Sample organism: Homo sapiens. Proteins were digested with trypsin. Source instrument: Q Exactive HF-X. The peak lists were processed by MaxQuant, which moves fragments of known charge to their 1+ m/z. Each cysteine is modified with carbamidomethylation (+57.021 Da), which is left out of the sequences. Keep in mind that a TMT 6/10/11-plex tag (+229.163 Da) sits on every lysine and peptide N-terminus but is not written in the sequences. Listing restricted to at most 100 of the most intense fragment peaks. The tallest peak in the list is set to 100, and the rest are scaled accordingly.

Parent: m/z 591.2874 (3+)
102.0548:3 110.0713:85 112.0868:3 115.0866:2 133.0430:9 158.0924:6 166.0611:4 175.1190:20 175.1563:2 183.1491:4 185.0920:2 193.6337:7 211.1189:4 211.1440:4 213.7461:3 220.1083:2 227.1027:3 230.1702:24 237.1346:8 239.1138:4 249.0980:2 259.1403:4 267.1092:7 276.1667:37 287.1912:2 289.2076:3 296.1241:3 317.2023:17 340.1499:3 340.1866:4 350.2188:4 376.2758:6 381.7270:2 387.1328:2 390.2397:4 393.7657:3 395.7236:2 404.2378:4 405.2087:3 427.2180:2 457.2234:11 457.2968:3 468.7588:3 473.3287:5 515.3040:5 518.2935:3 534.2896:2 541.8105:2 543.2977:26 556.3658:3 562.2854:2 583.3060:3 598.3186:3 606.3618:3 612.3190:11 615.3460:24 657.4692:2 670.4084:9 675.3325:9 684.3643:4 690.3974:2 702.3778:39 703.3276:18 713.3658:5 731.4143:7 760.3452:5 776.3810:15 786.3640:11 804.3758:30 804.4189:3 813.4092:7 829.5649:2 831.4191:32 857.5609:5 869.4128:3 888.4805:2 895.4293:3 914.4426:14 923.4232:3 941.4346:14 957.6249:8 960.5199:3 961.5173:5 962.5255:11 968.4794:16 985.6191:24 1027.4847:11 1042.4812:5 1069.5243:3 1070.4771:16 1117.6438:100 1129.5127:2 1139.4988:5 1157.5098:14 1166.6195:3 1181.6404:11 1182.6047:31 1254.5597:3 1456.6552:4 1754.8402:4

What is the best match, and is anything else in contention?
SPECTHESPLETR
Confidence in the match: 0.99

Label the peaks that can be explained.
110.0713	immonium H
702.3778	y6
276.1667	y2
831.4191	y7
804.3758	b5
543.2977	b3
615.3460	y5
230.1702	cleaved tag
175.1190	y1
703.3276	b4
317.2023	b1
968.4794	y8
1070.4771	b7
776.3810	a5
1157.5098	b8
941.4346	b6
786.3640	b5-H2O
133.0430	immonium C(cam)
675.3325	a4
813.4092	y7-H2O
267.1092	internal HE
158.0924	y1-NH3
1139.4988	b8-H2O
515.3040	a3
1042.4812	a7
340.1866	internal PLE
239.1138	internal TH
259.1403	y2-NH3
211.1440	internal PL
211.1189	internal TH-CO
183.1491	internal PL-CO
684.3643	y6-H2O
289.2076	a1
598.3186	y5-NH3
923.4232	b6-H2O
1254.5597	b9
102.0548	immonium E
518.2935	y4
112.0868	immonium R-NH3
405.2087	y3
227.1027	internal PE
1069.5243	y9
185.0920	internal SP
427.2180	internal ESPL
1129.5127	a8
249.0980	internal HE-H2O
387.1328	internal PEC

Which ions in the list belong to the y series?
y1, y2, y3, y4, y5, y6, y7, y8 and y9.

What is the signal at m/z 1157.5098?
The signal at m/z 1157.5098 is annotated b8: the first 8 residues (SPECTHES), charge 1+.